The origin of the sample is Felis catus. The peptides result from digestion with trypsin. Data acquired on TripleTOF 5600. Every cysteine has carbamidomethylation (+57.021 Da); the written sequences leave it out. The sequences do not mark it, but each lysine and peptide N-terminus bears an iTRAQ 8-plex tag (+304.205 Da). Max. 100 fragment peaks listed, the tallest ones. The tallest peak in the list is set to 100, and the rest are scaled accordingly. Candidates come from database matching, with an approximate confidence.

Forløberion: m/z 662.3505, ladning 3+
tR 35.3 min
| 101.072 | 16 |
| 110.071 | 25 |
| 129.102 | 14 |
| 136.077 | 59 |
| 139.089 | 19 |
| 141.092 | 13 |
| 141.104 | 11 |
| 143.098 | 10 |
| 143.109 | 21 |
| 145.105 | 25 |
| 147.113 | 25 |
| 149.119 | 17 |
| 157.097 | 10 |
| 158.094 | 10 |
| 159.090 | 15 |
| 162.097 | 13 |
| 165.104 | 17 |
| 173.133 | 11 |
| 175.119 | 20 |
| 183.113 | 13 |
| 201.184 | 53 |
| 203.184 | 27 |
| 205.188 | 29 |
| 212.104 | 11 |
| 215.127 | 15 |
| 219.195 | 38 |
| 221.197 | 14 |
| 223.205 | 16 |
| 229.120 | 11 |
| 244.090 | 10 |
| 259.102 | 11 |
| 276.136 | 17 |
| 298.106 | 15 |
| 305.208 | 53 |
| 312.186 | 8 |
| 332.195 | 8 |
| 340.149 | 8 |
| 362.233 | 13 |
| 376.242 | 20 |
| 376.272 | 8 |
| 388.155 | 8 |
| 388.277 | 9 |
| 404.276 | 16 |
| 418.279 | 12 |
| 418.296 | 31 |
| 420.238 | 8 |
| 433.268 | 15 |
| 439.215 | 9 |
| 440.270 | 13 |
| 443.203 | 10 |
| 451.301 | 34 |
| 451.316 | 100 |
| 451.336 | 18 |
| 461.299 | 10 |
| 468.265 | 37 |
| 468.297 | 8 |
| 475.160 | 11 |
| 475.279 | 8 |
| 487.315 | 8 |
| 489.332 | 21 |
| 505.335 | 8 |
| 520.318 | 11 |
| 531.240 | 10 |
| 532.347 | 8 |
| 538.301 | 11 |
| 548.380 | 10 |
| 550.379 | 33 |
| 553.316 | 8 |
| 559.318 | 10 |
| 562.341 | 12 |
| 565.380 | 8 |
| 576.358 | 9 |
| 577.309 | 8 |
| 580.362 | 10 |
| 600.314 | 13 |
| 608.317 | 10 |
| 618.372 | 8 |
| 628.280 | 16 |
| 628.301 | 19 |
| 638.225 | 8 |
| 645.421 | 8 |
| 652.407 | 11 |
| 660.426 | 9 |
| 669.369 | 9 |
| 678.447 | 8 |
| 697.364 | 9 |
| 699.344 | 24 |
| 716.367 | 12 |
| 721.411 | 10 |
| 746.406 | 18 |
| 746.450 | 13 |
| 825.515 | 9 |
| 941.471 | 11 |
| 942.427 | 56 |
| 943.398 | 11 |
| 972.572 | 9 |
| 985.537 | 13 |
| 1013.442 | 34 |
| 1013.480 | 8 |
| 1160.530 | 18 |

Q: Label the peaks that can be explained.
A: 451.32 -> y1+ +K, 550.38 -> y2+ +V, 678.45 -> y3+ +Q, 825.52 -> y4+ +F, 972.57 -> y5+ +F, 628.30 -> b2+ +YC, 699.34 -> b3+ +A, 942.43 -> b5+ +QD, 1013.48 -> b6+ +A, 1160.53 -> b7+ +F, 600.31 -> a2+, 475.16 -> int(CAQD), 101.07 -> imm. Q, 136.08 -> imm. Y

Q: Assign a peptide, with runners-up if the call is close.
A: YCAQDAFFQVK, 99%

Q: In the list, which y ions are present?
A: y1, y2, y3, y4 and y5.

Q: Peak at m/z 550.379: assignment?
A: The annotation at m/z 550.379 is y2+, which stands for the last 2 residues (VK), charge 1+.

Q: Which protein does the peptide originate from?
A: Enoyl-CoA hydratase 1 (ECH1, A0ABI8AAK7), residues 178 to 188.

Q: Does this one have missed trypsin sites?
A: The peptide contains none.